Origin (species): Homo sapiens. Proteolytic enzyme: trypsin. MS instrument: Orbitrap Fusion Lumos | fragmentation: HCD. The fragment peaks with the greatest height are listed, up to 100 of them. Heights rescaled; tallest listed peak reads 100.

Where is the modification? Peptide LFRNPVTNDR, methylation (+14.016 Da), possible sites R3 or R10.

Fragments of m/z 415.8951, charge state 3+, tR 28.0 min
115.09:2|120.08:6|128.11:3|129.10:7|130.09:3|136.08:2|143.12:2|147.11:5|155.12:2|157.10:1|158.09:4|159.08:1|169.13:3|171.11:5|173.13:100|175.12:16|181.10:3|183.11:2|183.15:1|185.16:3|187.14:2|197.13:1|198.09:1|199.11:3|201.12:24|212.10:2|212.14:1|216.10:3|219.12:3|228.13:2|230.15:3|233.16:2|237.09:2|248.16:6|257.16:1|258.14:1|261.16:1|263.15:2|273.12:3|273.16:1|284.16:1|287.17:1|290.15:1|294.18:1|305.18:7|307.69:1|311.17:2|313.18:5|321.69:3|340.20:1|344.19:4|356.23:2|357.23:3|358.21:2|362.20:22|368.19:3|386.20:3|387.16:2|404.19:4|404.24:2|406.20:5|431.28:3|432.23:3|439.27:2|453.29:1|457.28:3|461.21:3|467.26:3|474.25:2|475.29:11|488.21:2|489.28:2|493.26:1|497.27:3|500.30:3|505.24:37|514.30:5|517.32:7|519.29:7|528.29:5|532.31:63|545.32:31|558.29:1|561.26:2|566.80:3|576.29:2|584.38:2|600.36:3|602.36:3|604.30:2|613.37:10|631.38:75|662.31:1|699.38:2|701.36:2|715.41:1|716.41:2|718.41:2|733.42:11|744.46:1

ion(s): y1 at 175.12, y4 at 505.24 and b4 at 545.32 | fits: R3 | does not fit: R10. The site of modification is R3; the peptide is LFR[+14.0157]NPVTNDR.

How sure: 90%
Marked peaks: 505.24 is y4, 545.32 is b4, 175.12 is y1, 517.32 is a4, 120.08 is Imm-F, 313.18 is b5-NH3^2+, 528.29 is b4-NH3, 404.19 is y3, 158.09 is y1-NH3, 566.80 is y9^2+, 431.28 is b3, 273.12 is y2-NH3, 432.23 is int(FR[+14.0157]N), 321.69 is b5^2+, 488.21 is y4-NH3, 604.30 is y5, 701.36 is y6, 387.16 is y3-NH3, 233.16 is a2, 311.17 is int(NPV), 493.26 is y8^2+, 290.15 is y2, 273.16 is b4^2+, 558.29 is y9-NH3^2+, 261.16 is b2